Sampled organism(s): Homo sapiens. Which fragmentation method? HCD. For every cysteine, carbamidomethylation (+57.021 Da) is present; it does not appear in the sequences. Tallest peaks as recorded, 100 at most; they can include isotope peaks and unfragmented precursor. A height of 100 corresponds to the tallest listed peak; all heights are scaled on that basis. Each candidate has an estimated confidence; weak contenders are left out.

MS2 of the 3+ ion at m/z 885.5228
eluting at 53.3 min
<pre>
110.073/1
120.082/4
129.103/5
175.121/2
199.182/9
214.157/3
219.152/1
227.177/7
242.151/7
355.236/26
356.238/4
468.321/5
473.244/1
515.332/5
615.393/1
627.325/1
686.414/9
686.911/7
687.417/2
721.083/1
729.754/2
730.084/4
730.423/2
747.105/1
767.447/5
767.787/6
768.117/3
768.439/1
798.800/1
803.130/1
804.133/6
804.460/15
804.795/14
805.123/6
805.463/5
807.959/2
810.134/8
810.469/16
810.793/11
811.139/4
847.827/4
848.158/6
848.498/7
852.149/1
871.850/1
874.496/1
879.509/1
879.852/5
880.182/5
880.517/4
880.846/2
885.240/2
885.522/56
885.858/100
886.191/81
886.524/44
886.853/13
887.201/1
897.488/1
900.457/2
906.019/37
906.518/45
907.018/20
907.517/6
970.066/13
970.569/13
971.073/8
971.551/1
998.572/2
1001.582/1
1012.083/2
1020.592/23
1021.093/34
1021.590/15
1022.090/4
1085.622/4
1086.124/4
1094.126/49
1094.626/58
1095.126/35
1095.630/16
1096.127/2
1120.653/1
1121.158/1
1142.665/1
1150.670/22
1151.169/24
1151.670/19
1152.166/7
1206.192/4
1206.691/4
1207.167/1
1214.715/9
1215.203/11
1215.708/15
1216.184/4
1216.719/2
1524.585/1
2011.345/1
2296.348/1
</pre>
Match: LLQIFTKPVQDRPTLFLEVIQR
Est. probability: 90%
Competing matches: none close
PTMs: none
Molecular formula: C124H204N32O32
Calculated monoisotopic mass: 2653.5319 Da
Explained intensity: 85%
Backbone bonds with an ion: 11 of 21
Protein: 4-hydroxyphenylpyruvate dioxygenase (HPD, P32754)
Residues: 332-353
Observed mass: 2653.547 Da
Residues whose order the peaks leave open: P8-V9, Q10-D11, R12-E18, V19-Q21
Marked peaks: 120.082 imm(F), 175.121 y1, 199.182 a2, 214.157 int(LQ-CO), 227.177 b2, 242.151 int(LQ), 355.236 b3, 356.238 b3 M+1, 468.321 b4, 515.332 y4, 615.393 b5, 686.414 y11++, 686.911 y11++ M+1, 687.417 y11++ M+2, 767.447 y19+++, 767.787 y19+++ M+1, 768.117 y19+++ M+2, 807.959 y13++, 810.134 y20+++, 810.469 b14-H2O++, 847.827 y21+++, 848.158 y21+++ M+1, 848.498 y21+++ M+2, 879.852 prec-NH3+++, 880.182 prec-NH3+++ M+1, 880.517 prec-NH3+++ M+2, 880.846 prec-NH3+++ M+3, 885.522 prec+++, 885.858 prec+++ M+1, 886.191 prec+++ M+2, 886.524 prec+++ M+3, 906.019 y15++, 906.518 y15++ M+1, 907.018 y15++ M+2, 907.517 y15++ M+3, 970.066 y16++, 970.569 y16++ M+1, 971.073 y16++ M+2, 1012.083 y17-NH3++, 1020.592 y17++, 1021.093 y17++ M+1, 1021.590 y17++ M+2, 1022.090 y17++ M+3, 1085.622 y18-NH3++, 1086.124 y18-NH3++ M+1, 1094.126 y18++, 1094.626 y18++ M+1, 1095.126 y18++ M+2, 1095.630 y18++ M+3, 1150.670 y19++, 1151.169 y19++ M+1, 1151.670 y19++ M+2, 1152.166 y19++ M+3, 1206.192 y20-NH3++, 1206.691 y20-NH3++ M+1